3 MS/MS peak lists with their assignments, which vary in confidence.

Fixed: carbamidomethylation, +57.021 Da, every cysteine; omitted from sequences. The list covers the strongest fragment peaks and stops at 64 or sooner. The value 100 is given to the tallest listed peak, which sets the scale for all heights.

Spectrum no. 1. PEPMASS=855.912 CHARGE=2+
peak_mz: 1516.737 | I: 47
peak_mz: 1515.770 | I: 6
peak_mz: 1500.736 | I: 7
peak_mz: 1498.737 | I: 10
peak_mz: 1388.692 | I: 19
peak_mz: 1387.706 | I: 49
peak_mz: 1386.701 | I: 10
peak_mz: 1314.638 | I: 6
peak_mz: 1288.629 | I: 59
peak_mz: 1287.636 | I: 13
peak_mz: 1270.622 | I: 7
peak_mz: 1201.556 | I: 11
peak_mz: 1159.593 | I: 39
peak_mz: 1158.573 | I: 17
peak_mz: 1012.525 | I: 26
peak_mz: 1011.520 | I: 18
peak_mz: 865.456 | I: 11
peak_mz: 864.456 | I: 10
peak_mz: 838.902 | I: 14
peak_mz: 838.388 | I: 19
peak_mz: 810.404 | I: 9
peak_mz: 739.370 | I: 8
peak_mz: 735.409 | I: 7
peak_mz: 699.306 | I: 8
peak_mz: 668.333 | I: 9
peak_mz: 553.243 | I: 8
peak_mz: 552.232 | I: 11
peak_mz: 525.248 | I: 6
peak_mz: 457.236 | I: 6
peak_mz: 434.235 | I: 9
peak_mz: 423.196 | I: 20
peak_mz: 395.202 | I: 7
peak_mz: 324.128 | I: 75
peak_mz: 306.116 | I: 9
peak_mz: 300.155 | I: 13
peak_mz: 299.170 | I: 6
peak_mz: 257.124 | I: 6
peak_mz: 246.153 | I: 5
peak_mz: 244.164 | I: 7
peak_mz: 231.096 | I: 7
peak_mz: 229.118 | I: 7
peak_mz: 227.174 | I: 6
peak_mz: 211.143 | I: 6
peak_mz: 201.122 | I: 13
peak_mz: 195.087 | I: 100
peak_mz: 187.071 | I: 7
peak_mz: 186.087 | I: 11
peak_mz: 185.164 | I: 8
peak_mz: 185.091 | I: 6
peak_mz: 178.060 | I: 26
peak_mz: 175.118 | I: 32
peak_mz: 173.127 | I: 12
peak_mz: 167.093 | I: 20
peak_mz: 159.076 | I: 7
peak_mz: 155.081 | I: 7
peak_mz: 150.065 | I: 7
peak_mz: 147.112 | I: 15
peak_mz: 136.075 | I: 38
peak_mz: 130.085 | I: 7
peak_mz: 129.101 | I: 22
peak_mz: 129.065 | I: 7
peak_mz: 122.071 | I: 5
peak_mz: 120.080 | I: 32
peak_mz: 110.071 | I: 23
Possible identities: {"GHEVEFFENSLFVR isolated at M+1": "99%"}
Modifications: none; Precursor neutral mass: 1709.809 Da (M+1 peak); Residues the ladder does not order: G1-H2, N9-V13
Peak annotations: y1 = 175.118; y6 = 735.409; y7 = 864.456; y8 = 1011.520; y9 = 1158.573; y10 = 1287.636; y11 = 1386.701; b2 = 195.087; b3 = 324.128; b4 = 423.196; b5 = 552.232; b6 = 699.306; y10-NH3 = 1270.622; b3-H2O = 306.116; a2 = 167.093; a4 = 395.202; int. SL-CO = 173.127; int. SL = 201.122; int. EV = 229.118; H immonium = 110.071; F immonium = 120.080; y7 13C = 865.456; y8 13C = 1012.525; y10 13C = 1288.629; y11 13C = 1387.706

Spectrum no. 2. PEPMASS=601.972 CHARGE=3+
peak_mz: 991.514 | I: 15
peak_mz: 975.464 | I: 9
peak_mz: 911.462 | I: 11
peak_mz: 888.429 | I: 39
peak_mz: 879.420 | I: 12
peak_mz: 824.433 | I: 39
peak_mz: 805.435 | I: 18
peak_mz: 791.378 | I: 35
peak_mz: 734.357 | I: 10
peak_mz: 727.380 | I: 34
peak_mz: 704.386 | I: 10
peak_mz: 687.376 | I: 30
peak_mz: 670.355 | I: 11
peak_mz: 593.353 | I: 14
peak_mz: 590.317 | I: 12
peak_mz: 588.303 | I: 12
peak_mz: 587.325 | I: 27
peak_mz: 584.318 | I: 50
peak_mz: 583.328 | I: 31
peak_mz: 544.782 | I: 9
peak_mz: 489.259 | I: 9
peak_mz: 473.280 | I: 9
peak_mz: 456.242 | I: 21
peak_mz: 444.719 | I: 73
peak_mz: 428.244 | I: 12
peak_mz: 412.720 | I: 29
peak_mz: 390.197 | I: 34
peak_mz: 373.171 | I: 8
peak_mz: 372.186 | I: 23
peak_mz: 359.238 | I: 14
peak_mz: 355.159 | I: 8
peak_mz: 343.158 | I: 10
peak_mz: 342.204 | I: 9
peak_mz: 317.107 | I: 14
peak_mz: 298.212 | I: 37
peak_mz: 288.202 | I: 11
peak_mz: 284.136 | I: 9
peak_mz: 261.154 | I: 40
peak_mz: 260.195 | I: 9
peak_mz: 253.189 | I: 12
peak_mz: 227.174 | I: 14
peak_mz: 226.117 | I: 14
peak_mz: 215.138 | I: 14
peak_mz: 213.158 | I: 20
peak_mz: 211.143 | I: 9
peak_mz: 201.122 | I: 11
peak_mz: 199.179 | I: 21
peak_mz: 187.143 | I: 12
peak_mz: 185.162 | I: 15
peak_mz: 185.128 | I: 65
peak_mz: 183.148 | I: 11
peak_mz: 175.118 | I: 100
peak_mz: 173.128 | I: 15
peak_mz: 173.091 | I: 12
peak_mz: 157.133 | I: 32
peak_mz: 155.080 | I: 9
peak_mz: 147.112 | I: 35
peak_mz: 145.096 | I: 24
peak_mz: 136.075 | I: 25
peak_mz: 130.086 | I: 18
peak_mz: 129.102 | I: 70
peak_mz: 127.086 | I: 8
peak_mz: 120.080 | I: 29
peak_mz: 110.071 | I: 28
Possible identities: {"IAILTSGGDSPGM[+15.9949]NNAIR isolated at M+1": "99%"}
Modifications: oxidation on M13; Precursor neutral mass: 1802.894 Da (M+1 peak); Residues the ladder does not order: I1-A2, L4-D9
Peak annotations: y1 = 175.118; y2 = 288.202; y3 = 359.238; y4 = 473.280; y5 = 587.325; y6 = 734.357; y7 = 791.378; y8 = 888.429; y8²⁺ = 444.719; y9 = 975.464; b2 = 185.128; b3 = 298.212; y6-CH4SO = 670.355; y7-CH4SO = 727.380; y8-CH4SO = 824.433; y8-CH4SO²⁺ = 412.720; y9-CH4SO = 911.462; a2 = 157.133; int. SGGD = 317.107

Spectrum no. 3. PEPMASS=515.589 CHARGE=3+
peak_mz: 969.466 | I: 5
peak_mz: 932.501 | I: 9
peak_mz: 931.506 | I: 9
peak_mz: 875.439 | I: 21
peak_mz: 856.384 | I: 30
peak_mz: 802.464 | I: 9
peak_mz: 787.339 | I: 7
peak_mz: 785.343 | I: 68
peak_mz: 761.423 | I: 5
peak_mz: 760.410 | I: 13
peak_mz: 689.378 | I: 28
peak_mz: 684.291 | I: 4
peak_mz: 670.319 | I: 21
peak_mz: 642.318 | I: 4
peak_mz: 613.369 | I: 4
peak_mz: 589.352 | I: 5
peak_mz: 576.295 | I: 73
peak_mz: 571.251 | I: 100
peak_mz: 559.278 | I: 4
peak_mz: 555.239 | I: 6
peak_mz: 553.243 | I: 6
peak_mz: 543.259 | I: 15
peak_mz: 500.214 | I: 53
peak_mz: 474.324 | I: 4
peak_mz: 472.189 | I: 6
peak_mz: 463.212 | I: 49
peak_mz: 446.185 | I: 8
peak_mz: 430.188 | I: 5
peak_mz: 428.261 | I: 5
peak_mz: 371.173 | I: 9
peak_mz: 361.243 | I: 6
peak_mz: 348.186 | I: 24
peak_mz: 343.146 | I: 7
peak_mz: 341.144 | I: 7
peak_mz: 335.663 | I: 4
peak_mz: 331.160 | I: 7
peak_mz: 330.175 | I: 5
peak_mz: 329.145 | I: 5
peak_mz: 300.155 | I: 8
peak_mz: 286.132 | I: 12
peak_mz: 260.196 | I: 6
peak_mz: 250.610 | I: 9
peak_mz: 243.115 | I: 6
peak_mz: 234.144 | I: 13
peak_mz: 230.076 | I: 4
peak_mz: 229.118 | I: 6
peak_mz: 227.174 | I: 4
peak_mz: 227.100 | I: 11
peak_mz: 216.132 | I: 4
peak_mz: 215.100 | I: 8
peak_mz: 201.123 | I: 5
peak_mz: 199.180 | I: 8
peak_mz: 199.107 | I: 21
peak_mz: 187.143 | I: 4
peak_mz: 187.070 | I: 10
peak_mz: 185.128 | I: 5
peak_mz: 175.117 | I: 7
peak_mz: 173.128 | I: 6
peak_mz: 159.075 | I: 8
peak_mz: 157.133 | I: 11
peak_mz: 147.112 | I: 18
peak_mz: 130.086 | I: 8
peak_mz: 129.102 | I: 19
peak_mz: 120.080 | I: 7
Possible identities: {"M[+15.9949]IQE[-18.0106]AVDALIDNSK": "60%"}
Precursor neutral mass: 1543.745 Da
Peak annotations: y1 = 147.112; y2 = 234.144; y3 = 348.186; y4 = 463.212; y5 = 576.295; y6 = 689.378; y7 = 760.410; y8 = 875.439; b4 = 500.214; b5 = 571.251; b6 = 670.319; b7 = 785.343; b8 = 856.384; b9 = 969.466; y1-H2O = 129.102; y1-NH3 = 130.086; y2-H2O = 216.132; y3-H2O = 330.175; y3-NH3 = 331.160; y4-NH3 = 446.185; b2-H2O = 243.115; b3-H2O = 371.173; b5-H2O = 553.243; a5 = 543.259; int. AL-CO = 157.133; int. DA-CO = 159.075; int. AL = 185.128; int. DA = 187.070; int. LI-CO = 199.180; int. ID-CO = 201.123; int. VD = 215.100; int. LI = 227.174; int. ID = 229.118; int. DN = 230.076; int. DAL = 300.155; int. IDNS = 430.188

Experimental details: Protein digestion was performed with trypsin. The mass spectrometer used was Orbitrap Exploris 480, with HCD as the fragmentation method.